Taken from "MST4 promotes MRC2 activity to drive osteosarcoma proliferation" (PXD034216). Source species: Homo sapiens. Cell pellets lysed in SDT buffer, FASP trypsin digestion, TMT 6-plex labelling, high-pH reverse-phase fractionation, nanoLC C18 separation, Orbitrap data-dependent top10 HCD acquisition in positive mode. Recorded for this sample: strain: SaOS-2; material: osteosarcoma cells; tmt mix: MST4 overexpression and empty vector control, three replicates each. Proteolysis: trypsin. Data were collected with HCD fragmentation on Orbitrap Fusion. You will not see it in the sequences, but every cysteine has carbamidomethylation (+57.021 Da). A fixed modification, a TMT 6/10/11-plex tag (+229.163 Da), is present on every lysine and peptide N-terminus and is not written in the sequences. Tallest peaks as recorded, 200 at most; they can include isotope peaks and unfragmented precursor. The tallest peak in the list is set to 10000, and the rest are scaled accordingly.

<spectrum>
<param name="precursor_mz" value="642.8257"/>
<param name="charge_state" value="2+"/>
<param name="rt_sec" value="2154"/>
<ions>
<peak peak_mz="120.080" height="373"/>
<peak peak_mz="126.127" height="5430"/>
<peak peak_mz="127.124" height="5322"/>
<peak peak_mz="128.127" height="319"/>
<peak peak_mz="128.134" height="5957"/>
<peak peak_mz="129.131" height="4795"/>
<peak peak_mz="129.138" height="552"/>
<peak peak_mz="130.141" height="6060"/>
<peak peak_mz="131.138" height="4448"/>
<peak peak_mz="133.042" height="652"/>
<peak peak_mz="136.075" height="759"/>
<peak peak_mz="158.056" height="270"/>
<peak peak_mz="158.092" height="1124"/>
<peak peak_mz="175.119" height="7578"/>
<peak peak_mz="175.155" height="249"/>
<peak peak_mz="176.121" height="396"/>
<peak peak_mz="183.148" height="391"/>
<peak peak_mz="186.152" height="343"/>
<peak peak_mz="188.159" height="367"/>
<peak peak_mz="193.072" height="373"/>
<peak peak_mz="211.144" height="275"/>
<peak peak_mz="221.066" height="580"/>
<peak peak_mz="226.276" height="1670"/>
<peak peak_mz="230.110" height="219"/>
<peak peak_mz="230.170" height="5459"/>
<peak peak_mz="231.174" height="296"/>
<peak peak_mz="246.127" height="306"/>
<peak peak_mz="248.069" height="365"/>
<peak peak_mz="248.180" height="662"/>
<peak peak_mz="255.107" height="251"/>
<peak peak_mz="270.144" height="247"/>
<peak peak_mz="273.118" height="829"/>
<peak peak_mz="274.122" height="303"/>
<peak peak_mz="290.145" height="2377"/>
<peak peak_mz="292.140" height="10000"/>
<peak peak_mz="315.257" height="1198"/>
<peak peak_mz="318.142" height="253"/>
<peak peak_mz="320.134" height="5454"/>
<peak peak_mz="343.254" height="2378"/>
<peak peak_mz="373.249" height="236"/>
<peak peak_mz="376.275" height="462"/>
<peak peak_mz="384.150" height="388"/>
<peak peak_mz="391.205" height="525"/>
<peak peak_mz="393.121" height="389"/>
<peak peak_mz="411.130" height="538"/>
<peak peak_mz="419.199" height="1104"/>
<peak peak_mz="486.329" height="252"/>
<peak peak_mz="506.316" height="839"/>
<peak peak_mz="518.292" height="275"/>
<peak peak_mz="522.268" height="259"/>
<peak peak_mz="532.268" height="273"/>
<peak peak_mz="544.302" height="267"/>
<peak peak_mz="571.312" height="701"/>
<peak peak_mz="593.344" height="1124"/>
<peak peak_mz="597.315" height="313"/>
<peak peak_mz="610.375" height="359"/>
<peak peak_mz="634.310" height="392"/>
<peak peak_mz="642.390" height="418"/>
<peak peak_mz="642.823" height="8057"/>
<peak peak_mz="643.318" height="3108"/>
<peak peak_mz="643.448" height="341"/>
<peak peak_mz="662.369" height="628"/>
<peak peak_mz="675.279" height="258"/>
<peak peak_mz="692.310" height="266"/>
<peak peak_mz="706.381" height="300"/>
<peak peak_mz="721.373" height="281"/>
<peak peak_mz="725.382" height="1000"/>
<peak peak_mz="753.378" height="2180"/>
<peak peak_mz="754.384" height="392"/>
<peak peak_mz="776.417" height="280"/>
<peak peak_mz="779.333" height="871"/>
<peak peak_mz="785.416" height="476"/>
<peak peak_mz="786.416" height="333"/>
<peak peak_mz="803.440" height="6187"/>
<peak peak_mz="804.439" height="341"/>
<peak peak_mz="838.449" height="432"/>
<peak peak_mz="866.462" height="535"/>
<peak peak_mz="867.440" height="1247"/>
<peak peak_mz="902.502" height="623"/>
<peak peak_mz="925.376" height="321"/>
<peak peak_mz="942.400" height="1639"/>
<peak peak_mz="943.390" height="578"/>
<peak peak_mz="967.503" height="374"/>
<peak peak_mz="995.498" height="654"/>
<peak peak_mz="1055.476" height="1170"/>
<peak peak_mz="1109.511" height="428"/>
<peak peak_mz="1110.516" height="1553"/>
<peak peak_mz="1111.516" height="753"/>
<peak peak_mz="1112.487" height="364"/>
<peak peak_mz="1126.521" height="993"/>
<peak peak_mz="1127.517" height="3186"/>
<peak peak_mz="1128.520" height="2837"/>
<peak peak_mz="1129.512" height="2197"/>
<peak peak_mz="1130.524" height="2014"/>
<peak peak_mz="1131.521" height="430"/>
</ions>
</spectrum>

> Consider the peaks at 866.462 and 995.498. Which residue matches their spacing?
The separation is 129.036, consistent with glutamate (E) at residue mass 129.043.

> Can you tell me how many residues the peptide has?
Length: 8 residues.

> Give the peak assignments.
126.127 is reporter ion, 127.124 is reporter ion, 128.127 is reporter ion, 128.134 is reporter ion, 129.131 is reporter ion, 129.138 is reporter ion, 130.141 is reporter ion, 131.138 is reporter ion, 133.042 is imm. C(cam), 136.075 is imm. Y, 158.092 is y1-NH3+, 175.119 is y1+, 176.121 is y1+ M+1, 230.170 is tag ion, 231.174 is tag ion M+1, 273.118 is y2-NH3+, 274.122 is y2-NH3+ M+1, 290.145 is y2+, 315.257 is a1+, 343.254 is b1+, 393.121 is internal YSC-H2O, 411.130 is internal YSC, 506.316 is b2+, 532.268 is y4+, 593.344 is b3+, 634.310 is precursor-NH3++, 642.823 is precursor++, 675.279 is y5-NH3+, 692.310 is y5+, 725.382 is a4+, 753.378 is b4+, 754.384 is b4+ M+1, 779.333 is y6+, 866.462 is b5+, 925.376 is y7-NH3+, 942.400 is y7+, 967.503 is a6+, 995.498 is b6+

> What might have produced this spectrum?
{"LYSCLEDR": 0.99}

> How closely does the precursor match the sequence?
The theoretical m/z is 642.8264, which gives an error of -1.1 ppm.

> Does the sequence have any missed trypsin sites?
No.

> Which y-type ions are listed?
y1, y2, y4, y5, y6 and y7.

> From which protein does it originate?
Cytoskeleton-associated protein 5 (CKAP5, Q14008), residues 1023 to 1030.